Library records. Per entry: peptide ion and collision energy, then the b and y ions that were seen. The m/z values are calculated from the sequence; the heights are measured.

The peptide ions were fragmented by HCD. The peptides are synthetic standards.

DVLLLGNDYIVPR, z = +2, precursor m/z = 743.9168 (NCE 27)
175.119 ... 3 (y1); 215.103 ... 34 (b2); 272.172 ... 46 (y2); 328.187 ... 86 (b3); 371.240 ... 25 (y3);
438.732 ... 1 (y7^2+); 441.271 ... 51 (b4); 467.243 ... 1 (y8^2+); 484.324 ... 6 (y4); 523.785 ... 4 (y9^2+);
554.355 ... 11 (b5); 580.327 ... 4 (y10^2+); 611.376 ... 3 (b6); 636.869 ... 4 (y11^2+); 647.388 ... 10 (y5);
725.419 ... 1 (b7); 762.414 ... 6 (y6); 840.446 ... 2 (b8); 876.457 ... 13 (y7); 933.479 ... 100 (y8);
1003.509 ... 3 (b9); 1046.563 ... 60 (y9); 1116.594 ... 2 (b10); 1159.647 ... 18 (y10); 1215.662 ... 1 (b11);
1272.731 ... 3 (y11)

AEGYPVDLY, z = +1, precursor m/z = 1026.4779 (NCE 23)
182.081 ... 1 (y1); 201.087 ... 1 (b2); 258.108 ... 2 (b3); 295.165 ... 1 (y2); 410.192 ... 2 (y3);
421.172 ... 7 (b4); 509.261 ... 1 (y4); 518.225 ... 3 (b5); 606.313 ... 100 (y5); 617.293 ... 15 (b6);
732.320 ... 11 (b7); 769.377 ... 3 (y6); 826.398 ... 4 (y7); 845.404 ... 20 (b8); 955.441 ... 1 (y8)

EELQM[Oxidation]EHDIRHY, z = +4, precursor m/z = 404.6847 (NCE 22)
182.081 ... 34 (y1); 259.092 ... 1 (b2); 294.666 ... 100 (y4^2+); 319.140 ... 2 (y2); 372.177 ... 1 (b3);
372.835 ... 21 (y8^3+); 415.521 ... 50 (y9^3+); 420.709 ... 14 (y6^2+); 453.215 ... 83 (y10^3+); 475.241 ... 6 (y3);
485.230 ... 58 (y7^2+); 558.748 ... 8 (y8^2+); 588.325 ... 3 (y4); 622.777 ... 13 (y9^2+); 703.352 ... 5 (y5)

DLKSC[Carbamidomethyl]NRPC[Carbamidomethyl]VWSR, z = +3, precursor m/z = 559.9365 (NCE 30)
175.119 ... 6 (y1); 229.118 ... 3 (b2); 402.695 ... 1 (y6^2+); 437.714 ... 1 (b7^2+); 444.245 ... 1 (b4);
448.230 ... 1 (y3); 480.745 ... 1 (y7^2+); 537.767 ... 5 (y8^2+); 615.790 ... 2 (b10^2+); 617.782 ... 13 (y9^2+);
661.298 ... 100 (y10^2+); 725.346 ... 40 (y11^2+)

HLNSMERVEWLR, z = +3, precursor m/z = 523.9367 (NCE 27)
175.119 ... 8 (y1); 251.150 ... 26 (b2); 288.203 ... 1 (y2); 365.193 ... 1 (b3); 429.751 ... 4 (y6^2+);
434.708 ... 2 (b7^2+); 452.225 ... 1 (b4); 474.282 ... 4 (y3); 484.243 ... 1 (b8^2+); 548.764 ... 6 (b9^2+);
559.792 ... 2 (y8^2+); 583.266 ... 1 (b5); 603.308 ... 10 (y9^2+); 641.803 ... 5 (b10^2+); 660.330 ... 100 (y10^2+);
698.346 ... 4 (b11^2+); 702.393 ... 2 (y5); 712.308 ... 1 (b6); 716.872 ... 77 (y11^2+)

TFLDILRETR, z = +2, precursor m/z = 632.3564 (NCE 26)
175.119 ... 7 (y1); 249.123 ... 15 (b2); 276.167 ... 100 (y2); 362.207 ... 2 (b3); 394.243 ... 62 (y6^2+);
405.209 ... 2 (y3); 451.756 ... 3 (y7^2+); 477.234 ... 7 (b4); 508.298 ... 4 (y8^2+); 859.504 ... 2 (b7);
988.546 ... 79 (b8); 1089.594 ... 7 (b9)

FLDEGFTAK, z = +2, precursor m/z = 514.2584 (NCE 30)
147.113 ... 8 (y1); 218.150 ... 4 (y2); 261.160 ... 19 (b2); 319.198 ... 8 (y3); 376.187 ... 6 (b3);
440.724 ... 2 (y8^2+); 466.266 ... 3 (y4); 523.287 ... 13 (y5); 652.330 ... 17 (y6); 767.357 ... 100 (y7);
880.441 ... 22 (y8)

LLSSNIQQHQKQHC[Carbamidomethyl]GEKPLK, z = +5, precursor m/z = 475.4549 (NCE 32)
147.113 ... 68 (y1); 227.175 ... 46 (b2); 357.250 ... 54 (y3); 416.223 ... 13 (y7^2+); 484.753 ... 18 (y8^2+);
485.345 ... 15 (y4); 497.261 ... 23 (y12^3+); 539.947 ... 16 (y13^3+); 582.634 ... 28 (y14^3+); 612.830 ... 23 (y10^2+);
620.328 ... 64 (y15^3+); 658.343 ... 100 (y16^3+); 676.859 ... 16 (y11^2+); 687.353 ... 88 (y17^3+); 716.364 ... 49 (y18^3+);
745.388 ... 36 (y12^2+); 809.418 ... 22 (y13^2+); 831.439 ... 25 (y7); 873.447 ... 38 (y14^2+); 929.989 ... 15 (y15^2+)

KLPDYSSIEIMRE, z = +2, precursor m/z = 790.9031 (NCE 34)
148.060 ... 64 (y1); 242.186 ... 57 (b2); 304.162 ... 13 (y2); 435.202 ... 29 (y3); 454.266 ... 7 (b4);
548.286 ... 39 (y4); 670.314 ... 81 (y11^2+); 677.329 ... 59 (y5); 726.856 ... 14 (y12^2+); 790.413 ... 33 (y6);
877.445 ... 57 (y7); 964.477 ... 79 (y8); 1127.540 ... 75 (y9); 1242.567 ... 39 (y10); 1339.620 ... 100 (y11);
1452.704 ... 5 (y12)

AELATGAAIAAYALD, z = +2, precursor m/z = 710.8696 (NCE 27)
134.045 ... 22 (y1); 201.087 ... 44 (b2); 247.129 ... 100 (y2); 314.171 ... 39 (b3); 385.208 ... 14 (b4);
481.229 ... 28 (y4); 486.256 ... 20 (b5); 543.277 ... 27 (b6); 614.314 ... 15 (b7); 623.304 ... 19 (y6);
685.352 ... 22 (b8); 798.436 ... 30 (b9); 869.473 ... 29 (b10); 940.510 ... 54 (b11); 1103.573 ... 39 (b12);
1174.610 ... 34 (b13)

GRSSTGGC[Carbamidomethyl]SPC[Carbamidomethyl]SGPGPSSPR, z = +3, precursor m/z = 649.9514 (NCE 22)
272.172 ... 14 (y2); 349.185 ... 49 (y7^2+); 359.204 ... 7 (y3); 377.696 ... 16 (y8^2+); 421.212 ... 7 (y9^2+);
425.677 ... 13 (b9^2+); 474.204 ... 11 (b10^2+); 543.289 ... 12 (y5); 549.753 ... 100 (y11^2+); 554.219 ... 16 (b11^2+);
593.269 ... 18 (y12^2+); 597.735 ... 30 (b12^2+); 626.246 ... 23 (b13^2+); 697.363 ... 47 (y7); 703.283 ... 14 (b15^2+);
754.384 ... 23 (y8); 763.315 ... 9 (b8); 795.325 ... 9 (b17^2+); 841.416 ... 20 (y9); 850.347 ... 40 (b9);
1098.500 ... 25 (y11); 1107.431 ... 7 (b11); 1194.463 ... 11 (b12); 1251.484 ... 9 (b13)

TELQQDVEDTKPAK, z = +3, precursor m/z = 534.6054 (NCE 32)
147.113 ... 13 (y1); 218.150 ... 5 (y2); 222.152 ... 1 (y4^2+); 231.098 ... 100 (b2); 272.676 ... 7 (y5^2+);
315.203 ... 56 (y3); 330.190 ... 3 (y6^2+); 344.182 ... 9 (b3); 394.711 ... 5 (y7^2+); 443.298 ... 8 (y4);
444.245 ... 8 (y8^2+); 472.240 ... 6 (b4); 501.759 ... 8 (y9^2+); 544.345 ... 19 (y5); 565.788 ... 16 (y10^2+);
600.299 ... 2 (b5); 629.817 ... 10 (y11^2+); 659.372 ... 21 (y6); 686.359 ... 28 (y12^2+); 692.833 ... 1 (b12^2+);
715.326 ... 8 (b6); 750.881 ... 3 (y13^2+); 788.415 ... 31 (y7); 814.394 ... 1 (b7); 887.483 ... 9 (y8);
1002.510 ... 13 (y9); 1130.569 ... 13 (y10); 1258.627 ... 1 (y11)

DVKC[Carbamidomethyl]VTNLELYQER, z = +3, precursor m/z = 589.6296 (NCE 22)
175.119 ... 5 (y1); 215.103 ... 12 (b2); 216.614 ... 1 (y3^2+); 298.145 ... 14 (y4^2+); 304.162 ... 12 (y2);
343.198 ... 1 (b3); 352.176 ... 8 (b6^2+); 354.687 ... 23 (y5^2+); 409.197 ... 15 (b7^2+); 419.209 ... 7 (y6^2+);
432.220 ... 32 (y3); 465.739 ... 40 (b8^2+); 475.751 ... 13 (y7^2+); 503.228 ... 2 (b4); 530.261 ... 44 (b9^2+);
532.772 ... 4 (y8^2+); 583.296 ... 5 (y9^2+); 586.803 ... 15 (b10^2+); 595.283 ... 100 (y4); 602.297 ... 12 (b5);
668.334 ... 2 (b11^2+); 703.344 ... 9 (b6); 708.367 ... 89 (y5); 712.846 ... 1 (y11^2+); 732.364 ... 1 (b12^2+);
776.893 ... 10 (y12^2+); 796.885 ... 1 (b13^2+); 817.387 ... 28 (b7); 826.427 ... 1 (y13^2+); 837.410 ... 49 (y6);
930.471 ... 9 (b8); 950.494 ... 6 (y7); 1059.514 ... 18 (b9); 1064.537 ... 4 (y8); 1172.598 ... 4 (b10)

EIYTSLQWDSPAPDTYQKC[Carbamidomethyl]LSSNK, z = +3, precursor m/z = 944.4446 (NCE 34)
147.113 ... 20 (y1); 243.134 ... 83 (b2); 261.156 ... 21 (y2); 348.188 ... 22 (y3); 406.197 ... 18 (b3);
435.220 ... 50 (y4); 507.245 ... 13 (b4); 548.304 ... 16 (y5); 708.334 ... 48 (y6); 720.843 ... 100 (y12^2+);
756.362 ... 25 (y13^2+); 804.888 ... 48 (y14^2+); 836.429 ... 48 (y7); 848.404 ... 31 (y15^2+); 964.488 ... 28 (y8);
998.957 ... 31 (y17^2+); 1228.599 ... 31 (y10); 1440.679 ... 87 (y12); 1511.716 ... 17 (y13); 1608.769 ... 44 (y14)